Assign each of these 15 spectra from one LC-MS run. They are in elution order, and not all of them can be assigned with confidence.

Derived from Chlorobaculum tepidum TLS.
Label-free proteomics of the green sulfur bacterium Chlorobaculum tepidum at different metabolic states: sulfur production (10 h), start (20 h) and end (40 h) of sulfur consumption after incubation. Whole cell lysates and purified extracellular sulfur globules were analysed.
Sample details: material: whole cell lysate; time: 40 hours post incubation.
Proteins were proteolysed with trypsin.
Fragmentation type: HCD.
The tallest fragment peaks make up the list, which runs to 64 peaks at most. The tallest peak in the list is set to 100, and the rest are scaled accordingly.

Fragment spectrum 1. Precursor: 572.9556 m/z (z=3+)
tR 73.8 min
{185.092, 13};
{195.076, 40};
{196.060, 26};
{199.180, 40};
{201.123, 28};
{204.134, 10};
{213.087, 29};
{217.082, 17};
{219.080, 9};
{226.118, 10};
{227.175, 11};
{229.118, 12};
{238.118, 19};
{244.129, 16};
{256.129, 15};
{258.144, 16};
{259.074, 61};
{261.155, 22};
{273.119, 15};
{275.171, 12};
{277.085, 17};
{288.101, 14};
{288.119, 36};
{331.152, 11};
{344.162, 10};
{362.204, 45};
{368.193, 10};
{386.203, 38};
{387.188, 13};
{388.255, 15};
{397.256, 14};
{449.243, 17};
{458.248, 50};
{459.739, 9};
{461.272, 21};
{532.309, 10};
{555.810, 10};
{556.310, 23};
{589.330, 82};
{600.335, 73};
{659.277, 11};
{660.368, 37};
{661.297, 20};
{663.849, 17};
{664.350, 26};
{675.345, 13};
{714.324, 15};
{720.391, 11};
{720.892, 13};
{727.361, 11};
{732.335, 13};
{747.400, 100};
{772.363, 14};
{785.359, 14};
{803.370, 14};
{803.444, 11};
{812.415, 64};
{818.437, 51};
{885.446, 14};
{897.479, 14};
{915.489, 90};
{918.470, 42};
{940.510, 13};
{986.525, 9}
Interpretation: EM[+15.9949]ISEAVKPDPDLQK at M+1
How sure: 0.99
Ions assigned:
b2-CH4SO: 213.087
y2-NH3: 258.144
b2-H2O: 259.074
y2: 275.171
b2: 277.085
int(SEA): 288.119
int(SEAV): 387.188
y3: 388.255
y10 2+: 555.810
y10 2+ 13C: 556.310
y5: 600.335
y12 2+: 663.849
y12 2+ 13C: 664.350
y13 2+: 720.391
y13 2+ 13C: 720.892
y7: 812.415
y8: 940.510

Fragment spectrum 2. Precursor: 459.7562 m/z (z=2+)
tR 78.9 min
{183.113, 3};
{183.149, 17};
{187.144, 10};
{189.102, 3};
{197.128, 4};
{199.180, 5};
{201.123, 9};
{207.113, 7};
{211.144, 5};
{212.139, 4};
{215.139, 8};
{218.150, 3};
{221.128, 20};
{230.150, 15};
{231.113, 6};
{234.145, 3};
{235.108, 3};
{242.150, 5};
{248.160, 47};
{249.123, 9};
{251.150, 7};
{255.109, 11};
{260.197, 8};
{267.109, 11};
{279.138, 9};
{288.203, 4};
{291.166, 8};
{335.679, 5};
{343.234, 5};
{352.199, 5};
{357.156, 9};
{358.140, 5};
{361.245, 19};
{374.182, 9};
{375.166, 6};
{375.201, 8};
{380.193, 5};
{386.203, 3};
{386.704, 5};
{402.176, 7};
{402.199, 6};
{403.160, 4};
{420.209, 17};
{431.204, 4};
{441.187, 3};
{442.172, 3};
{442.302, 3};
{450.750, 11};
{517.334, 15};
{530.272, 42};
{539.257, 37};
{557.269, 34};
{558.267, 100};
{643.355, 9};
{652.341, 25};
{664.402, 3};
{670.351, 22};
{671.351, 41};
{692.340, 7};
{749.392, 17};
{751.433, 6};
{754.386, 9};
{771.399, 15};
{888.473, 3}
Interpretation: QGS[-18.0106]FGVLTK
How sure: 0.45
Ions assigned:
y2-H2O: 230.150
y2: 248.160
b3: 255.109
y3-H2O: 343.234
y3: 361.245
a4: 374.182
b4: 402.176
b5-H2O: 441.187
b5-NH3: 442.172
y4-H2O: 442.302
parent-H2O 2+: 450.750
y5: 517.334
a6: 530.272
b6: 558.267
a7: 643.355
y6: 664.402
b7: 671.351
b8-H2O: 754.386

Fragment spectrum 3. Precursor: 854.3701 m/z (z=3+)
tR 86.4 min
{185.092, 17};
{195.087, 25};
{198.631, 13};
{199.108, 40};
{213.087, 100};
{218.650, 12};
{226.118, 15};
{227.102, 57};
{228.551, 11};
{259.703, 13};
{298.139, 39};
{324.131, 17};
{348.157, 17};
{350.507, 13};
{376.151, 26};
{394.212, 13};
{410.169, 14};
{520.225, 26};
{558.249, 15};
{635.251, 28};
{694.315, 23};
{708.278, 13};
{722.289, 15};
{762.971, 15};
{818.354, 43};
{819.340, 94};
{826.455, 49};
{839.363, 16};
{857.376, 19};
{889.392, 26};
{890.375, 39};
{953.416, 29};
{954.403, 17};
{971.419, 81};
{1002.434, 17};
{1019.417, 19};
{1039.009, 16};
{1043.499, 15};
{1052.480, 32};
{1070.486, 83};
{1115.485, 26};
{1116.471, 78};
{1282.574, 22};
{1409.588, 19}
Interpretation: ELQEHGYNVPDYPEAPSN[+0.9840]DEEK
How sure: 0.98
Ions assigned:
int(PS): 185.092
int(HG): 195.087
int(PE-CO): 199.108
int(PD): 213.087
int(PE): 227.102
int(PEA): 298.139
int(EHG): 324.131
int(PDY): 376.151
y7 2+: 410.169
y4: 520.225
y5: 635.251
b6: 694.315
y6: 722.289
y7: 819.340
b7-H2O: 839.363
b7: 857.376
y8: 890.375
b8-H2O: 953.416
b8-NH3: 954.403
b8: 971.419
y9: 1019.417
b9-H2O: 1052.480
b9: 1070.486
y10: 1116.471
b11: 1282.574

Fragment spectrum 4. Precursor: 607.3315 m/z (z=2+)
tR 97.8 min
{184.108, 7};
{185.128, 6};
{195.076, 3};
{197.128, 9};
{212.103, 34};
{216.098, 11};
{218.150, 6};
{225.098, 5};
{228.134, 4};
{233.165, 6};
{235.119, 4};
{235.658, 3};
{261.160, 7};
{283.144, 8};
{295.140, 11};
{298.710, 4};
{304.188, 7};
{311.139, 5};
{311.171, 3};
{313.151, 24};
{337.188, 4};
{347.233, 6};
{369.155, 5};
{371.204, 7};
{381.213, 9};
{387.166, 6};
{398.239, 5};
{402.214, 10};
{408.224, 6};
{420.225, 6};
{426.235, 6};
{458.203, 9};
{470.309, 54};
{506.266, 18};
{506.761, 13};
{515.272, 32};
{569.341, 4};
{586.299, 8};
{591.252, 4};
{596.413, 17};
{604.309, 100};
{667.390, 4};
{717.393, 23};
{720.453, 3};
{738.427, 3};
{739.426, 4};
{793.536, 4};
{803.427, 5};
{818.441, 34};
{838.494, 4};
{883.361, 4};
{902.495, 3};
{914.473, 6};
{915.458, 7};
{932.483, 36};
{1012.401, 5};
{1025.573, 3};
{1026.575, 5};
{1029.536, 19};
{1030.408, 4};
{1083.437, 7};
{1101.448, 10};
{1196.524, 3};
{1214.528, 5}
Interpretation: LAPNTLPSW[+15.9949]AK
How sure: 0.75
Ions assigned:
int(PN-CO): 184.108
b2: 185.128
int(PN): 212.103
int(NT): 216.098
y2: 218.150
int(PNT-H2O): 295.140
int(PNT): 313.151
int(PSW[+15.9949]-H2O): 369.155
int(PSW[+15.9949]): 387.166
y3-H2O: 402.214
y3: 420.225
int(PNTL): 426.235
int(PSW[+15.9949]A): 458.203
y9-H2O 2+: 506.266
y9-NH3 2+: 506.761
y9 2+: 515.272
y5-H2O: 586.299
y5: 604.309
y6: 717.393
y7: 818.441
y8-H2O: 914.473
y8-NH3: 915.458
y8: 932.483
y9: 1029.536

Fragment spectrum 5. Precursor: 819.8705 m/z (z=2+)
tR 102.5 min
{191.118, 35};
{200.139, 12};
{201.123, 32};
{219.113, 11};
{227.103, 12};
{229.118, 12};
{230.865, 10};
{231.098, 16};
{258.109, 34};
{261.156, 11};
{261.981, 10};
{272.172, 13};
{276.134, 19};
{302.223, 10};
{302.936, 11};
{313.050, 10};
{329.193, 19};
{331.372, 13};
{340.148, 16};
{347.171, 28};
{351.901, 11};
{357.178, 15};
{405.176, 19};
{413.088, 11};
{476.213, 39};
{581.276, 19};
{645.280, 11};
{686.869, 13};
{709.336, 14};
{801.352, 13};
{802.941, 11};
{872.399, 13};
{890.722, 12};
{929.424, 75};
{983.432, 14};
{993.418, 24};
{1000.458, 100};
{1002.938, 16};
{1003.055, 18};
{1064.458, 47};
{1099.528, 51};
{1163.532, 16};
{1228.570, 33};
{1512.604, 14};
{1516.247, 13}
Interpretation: AFQEVAGYQHDM[+15.9949]AR
How sure: 0.90
Ions assigned:
a2: 191.118
b2: 219.113
y3-CH4SO: 329.193
b3: 347.171
int(QEV): 357.178
int(FQE): 405.176
b4: 476.213
y5-CH4SO: 581.276
y5: 645.280
y6-CH4SO: 709.336
y7-CH4SO: 872.399
y8-CH4SO: 929.424
y8: 993.418
y9-CH4SO: 1000.458
y9: 1064.458
y10-CH4SO: 1099.528
y10: 1163.532
y11-CH4SO: 1228.570

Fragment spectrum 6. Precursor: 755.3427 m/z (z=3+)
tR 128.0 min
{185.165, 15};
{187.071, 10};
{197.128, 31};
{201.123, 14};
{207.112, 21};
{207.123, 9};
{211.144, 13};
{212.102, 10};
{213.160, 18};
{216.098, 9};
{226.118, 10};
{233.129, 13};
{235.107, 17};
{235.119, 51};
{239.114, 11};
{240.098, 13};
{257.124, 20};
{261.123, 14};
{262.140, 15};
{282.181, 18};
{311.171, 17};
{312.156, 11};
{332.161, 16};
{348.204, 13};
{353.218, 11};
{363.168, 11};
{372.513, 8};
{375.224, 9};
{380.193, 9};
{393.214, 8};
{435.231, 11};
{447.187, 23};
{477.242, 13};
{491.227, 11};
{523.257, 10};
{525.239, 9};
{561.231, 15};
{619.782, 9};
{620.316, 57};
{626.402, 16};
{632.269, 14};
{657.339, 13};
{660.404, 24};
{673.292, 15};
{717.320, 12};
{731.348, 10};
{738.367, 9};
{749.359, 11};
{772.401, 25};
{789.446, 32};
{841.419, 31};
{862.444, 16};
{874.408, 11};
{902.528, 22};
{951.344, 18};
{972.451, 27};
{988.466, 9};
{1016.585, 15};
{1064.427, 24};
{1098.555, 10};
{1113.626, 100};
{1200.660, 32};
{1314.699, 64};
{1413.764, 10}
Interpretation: TREGNDLWHEMM[+15.9949]ESGVIDK at M+1
How sure: 0.35
Other possibilities: TREGNDLWHEM[+15.9949]MESGVIDK at M+1 (0.35)
Ions assigned (best match):
y2: 262.140
y3: 375.224
b10 2+: 619.782
b6: 673.292
b8: 972.451

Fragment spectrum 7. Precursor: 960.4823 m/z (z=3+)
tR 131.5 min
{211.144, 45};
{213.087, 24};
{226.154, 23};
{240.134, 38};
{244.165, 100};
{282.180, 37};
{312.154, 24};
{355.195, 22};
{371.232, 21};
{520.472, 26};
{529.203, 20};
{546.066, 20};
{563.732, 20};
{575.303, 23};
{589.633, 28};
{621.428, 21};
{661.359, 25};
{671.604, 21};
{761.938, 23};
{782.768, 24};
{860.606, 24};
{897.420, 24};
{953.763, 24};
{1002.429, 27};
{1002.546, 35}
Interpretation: LPAANGSAVEIEETTDGHIDGLITTEPK at M+1
How sure: 0.55
Other possibilities: LPAAN[+0.9840]GSAVEIEETTDGHIDGLITTEPK (0.05)
Ions assigned (best match):
b2: 211.144
y2-H2O: 226.154
int(PAA): 240.134
y2: 244.165
b3: 282.180
y3-H2O: 355.195
y5: 575.303

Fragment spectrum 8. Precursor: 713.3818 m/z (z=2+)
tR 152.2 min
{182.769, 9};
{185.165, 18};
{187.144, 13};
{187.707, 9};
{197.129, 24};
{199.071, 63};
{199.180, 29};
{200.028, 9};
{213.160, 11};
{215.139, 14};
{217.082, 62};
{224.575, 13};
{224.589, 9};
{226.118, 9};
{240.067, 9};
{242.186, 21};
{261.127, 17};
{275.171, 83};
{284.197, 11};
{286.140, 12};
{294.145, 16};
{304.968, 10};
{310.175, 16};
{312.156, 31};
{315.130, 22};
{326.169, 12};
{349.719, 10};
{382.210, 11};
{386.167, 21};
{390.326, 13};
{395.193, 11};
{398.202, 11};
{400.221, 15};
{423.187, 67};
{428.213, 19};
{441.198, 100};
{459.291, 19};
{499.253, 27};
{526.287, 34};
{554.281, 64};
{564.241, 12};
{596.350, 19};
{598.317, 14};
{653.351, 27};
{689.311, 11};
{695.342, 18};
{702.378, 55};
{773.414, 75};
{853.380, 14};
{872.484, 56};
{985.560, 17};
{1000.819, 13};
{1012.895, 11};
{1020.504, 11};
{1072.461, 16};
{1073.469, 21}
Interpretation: [-18.0106]-ELSEIVAGADALKQ
How sure: 0.75
Ions assigned:
int(IV-CO): 185.165
a2: 197.129
int(SE-H2O): 199.071
int(IV): 213.160
int(SE): 217.082
int(LK): 242.186
y2: 275.171
int(IVA): 284.197
b3-H2O: 294.145
b3: 312.156
int(AGAD): 315.130
b4-H2O: 423.187
b4: 441.198
y4: 459.291
a5: 526.287
b5: 554.281
b6: 653.351
y7: 702.378
y8: 773.414
y9: 872.484
y10: 985.560
b11-H2O: 1020.504

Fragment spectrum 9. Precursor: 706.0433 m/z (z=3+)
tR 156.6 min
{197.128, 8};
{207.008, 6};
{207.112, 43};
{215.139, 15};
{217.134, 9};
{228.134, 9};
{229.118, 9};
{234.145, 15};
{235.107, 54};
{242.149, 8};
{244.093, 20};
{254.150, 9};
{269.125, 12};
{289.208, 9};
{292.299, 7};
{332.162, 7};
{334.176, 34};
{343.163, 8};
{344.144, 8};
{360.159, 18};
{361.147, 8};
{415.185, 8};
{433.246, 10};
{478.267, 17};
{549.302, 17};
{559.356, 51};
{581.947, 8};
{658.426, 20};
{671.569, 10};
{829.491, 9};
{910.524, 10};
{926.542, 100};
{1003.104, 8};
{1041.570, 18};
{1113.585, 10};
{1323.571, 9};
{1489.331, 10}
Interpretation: SFVVALDDVQDPGNVGTIIR at M+1
How sure: 0.90
Ions assigned:
int(TI-H2O): 197.128
a2: 207.112
int(TI): 215.139
int(VQ): 228.134
int(LD): 229.118
b2: 235.107
int(QD): 244.093
int(PGN): 269.125
b3: 334.176
int(DVQ): 343.163
int(LDD): 344.144
int(ALDD): 415.185
b4: 433.246
y5: 559.356
y6: 658.426
y8: 829.491
y9: 926.542
y10: 1041.570

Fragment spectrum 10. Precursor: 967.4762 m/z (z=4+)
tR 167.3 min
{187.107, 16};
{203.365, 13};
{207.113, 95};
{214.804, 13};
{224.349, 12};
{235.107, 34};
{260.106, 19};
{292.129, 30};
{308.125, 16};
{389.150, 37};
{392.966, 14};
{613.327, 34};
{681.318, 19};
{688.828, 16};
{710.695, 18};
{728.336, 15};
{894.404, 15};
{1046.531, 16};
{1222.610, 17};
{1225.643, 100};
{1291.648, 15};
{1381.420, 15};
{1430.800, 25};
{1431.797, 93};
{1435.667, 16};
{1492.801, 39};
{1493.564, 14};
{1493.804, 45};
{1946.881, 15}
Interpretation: SFGYSVIENMVGHGIGSELHEEPAVPNYGRPHTGVK at M+2
How sure: 0.60
Ions assigned:
int(SV): 187.107
a2: 207.113
b2: 235.107
b3: 292.129
int(GYS): 308.125
y11 2+: 613.327
y19 3+: 710.695
y23 2+: 1222.610
y11: 1225.643
y14: 1492.801
y14 13C: 1493.804

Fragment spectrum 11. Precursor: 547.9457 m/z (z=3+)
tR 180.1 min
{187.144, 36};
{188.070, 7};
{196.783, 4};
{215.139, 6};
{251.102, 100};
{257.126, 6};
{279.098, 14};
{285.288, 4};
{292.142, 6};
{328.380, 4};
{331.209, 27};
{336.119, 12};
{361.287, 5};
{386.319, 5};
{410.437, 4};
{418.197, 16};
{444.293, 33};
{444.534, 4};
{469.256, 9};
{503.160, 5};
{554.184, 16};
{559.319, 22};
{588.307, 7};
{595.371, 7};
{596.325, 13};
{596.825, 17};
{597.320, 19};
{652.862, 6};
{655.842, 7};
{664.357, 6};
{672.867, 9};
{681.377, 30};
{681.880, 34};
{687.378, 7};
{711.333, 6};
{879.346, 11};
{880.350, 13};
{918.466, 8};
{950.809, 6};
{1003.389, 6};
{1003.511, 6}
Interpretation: DYGIGAQILQDLGVR with an aluminium ion in place of three protons (+23.958 Da); the site is not settled
How sure: 0.90
Ions assigned:
a2: 251.102
int(GAQ): 257.126
b2: 279.098
y5 2+: 292.142
y3: 331.209
b3: 336.119
y4: 444.293
y8 2+: 469.256
y11-H2O 2+: 588.307
y11 2+: 597.320
y6: 711.333

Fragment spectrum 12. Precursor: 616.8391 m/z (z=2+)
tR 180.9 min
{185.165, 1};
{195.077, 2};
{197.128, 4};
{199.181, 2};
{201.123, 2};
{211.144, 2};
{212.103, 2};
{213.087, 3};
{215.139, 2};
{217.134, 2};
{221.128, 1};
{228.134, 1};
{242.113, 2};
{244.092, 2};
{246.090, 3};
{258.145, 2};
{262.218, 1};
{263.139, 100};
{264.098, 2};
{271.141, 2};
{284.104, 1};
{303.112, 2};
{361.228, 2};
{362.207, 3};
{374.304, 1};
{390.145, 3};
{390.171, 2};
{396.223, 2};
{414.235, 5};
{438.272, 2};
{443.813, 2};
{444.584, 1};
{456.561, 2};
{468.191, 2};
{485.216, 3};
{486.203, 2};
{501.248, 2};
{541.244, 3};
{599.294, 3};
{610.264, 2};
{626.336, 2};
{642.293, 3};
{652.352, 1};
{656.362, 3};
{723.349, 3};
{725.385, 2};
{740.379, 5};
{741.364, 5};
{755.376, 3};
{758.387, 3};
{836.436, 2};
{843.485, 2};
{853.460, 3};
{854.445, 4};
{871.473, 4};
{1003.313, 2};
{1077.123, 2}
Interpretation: VGVNMGSLIVPF
How sure: 0.75
Ions assigned:
int(VP): 197.128
int(SL): 201.123
int(NM): 246.090
int(GSL): 258.145
y2: 263.139
int(GVN): 271.141
int(NMG): 303.112
y3: 362.207
int(NMGS): 390.145
b5: 501.248
b6-NH3: 541.244
b8-H2O: 740.379
b8-NH3: 741.364
b8: 758.387
b9-H2O: 853.460
b9-NH3: 854.445
b9: 871.473

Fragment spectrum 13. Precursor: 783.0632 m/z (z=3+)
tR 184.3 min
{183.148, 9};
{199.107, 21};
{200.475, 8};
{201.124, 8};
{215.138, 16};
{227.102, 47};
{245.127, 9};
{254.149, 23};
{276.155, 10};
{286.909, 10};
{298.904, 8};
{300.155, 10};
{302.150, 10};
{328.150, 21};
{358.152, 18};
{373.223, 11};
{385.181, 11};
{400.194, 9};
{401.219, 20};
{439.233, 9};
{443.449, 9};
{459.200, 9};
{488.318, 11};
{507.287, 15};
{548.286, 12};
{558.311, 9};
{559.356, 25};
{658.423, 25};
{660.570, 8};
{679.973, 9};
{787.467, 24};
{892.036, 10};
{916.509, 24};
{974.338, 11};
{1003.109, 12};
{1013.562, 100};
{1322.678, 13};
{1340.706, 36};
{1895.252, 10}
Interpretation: NGWTPGVFFPETPEEVASLLR at M+1
How sure: 0.90
Ions assigned:
int(TP): 199.107
int(SL): 201.124
int(PE): 227.102
int(FP): 245.127
int(PGV): 254.149
int(EVA): 300.155
int(PET): 328.150
b3: 358.152
int(PGVF): 401.219
b4: 459.200
y4: 488.318
y9 2+: 507.287
int(PGVFF): 548.286
y5: 559.356
y6: 658.423
y7: 787.467
y8: 916.509
y9: 1013.562
y12: 1340.706

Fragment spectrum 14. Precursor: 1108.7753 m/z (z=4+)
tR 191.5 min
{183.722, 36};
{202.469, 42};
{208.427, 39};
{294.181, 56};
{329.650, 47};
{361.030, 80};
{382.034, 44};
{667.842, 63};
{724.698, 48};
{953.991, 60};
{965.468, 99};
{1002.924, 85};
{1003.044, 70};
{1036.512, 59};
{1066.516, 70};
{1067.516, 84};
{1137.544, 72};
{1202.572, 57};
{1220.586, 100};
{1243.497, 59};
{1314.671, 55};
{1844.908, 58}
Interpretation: LLTYQM[+15.9949]PDELLAIASGGEFDEFDLNEFFAATGTGEQAQFK at M+2
How sure: 0.55
Ions assigned:
y2: 294.181
y9: 965.468
y10: 1066.516
y10 13C: 1067.516
y11: 1137.544
b10-H2O: 1202.572
b10: 1220.586

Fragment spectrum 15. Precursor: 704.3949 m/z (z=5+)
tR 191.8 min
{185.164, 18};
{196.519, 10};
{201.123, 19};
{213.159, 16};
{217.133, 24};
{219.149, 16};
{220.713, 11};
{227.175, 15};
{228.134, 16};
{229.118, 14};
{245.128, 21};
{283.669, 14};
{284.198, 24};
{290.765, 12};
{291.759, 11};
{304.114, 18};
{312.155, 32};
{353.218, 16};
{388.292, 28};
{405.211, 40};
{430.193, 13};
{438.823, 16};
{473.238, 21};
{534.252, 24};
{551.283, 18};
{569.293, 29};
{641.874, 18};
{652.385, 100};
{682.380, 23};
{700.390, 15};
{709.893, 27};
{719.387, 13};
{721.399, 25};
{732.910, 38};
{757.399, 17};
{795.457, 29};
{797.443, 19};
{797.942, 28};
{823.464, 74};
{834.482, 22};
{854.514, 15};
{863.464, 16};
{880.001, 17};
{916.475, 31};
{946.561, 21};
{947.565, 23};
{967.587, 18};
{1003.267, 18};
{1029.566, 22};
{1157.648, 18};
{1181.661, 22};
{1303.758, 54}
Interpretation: LGLSESILVFSQHTVFLGGLDPFLDKLSDLKK at M+1
How sure: 0.90
Ions assigned:
int(LV-CO): 185.164
int(LS): 201.123
int(LV): 213.159
int(PF-CO): 217.133
int(IL): 227.175
int(LGG): 228.134
int(LD): 229.118
int(PF): 245.128
b3: 284.198
int(SES): 304.114
b4-H2O: 353.218
y3: 388.292
int(LDPF): 473.238
b6-H2O: 569.293
y11 2+: 652.385
b7-H2O: 682.380
b7: 700.390
y12 2+: 709.893
b8-H2O: 795.457
b15-H2O 2+: 797.443
b15-NH3 2+: 797.942
y15 2+: 823.464
y16 2+: 880.001
y8: 946.561
y8 13C: 947.565
y11: 1303.758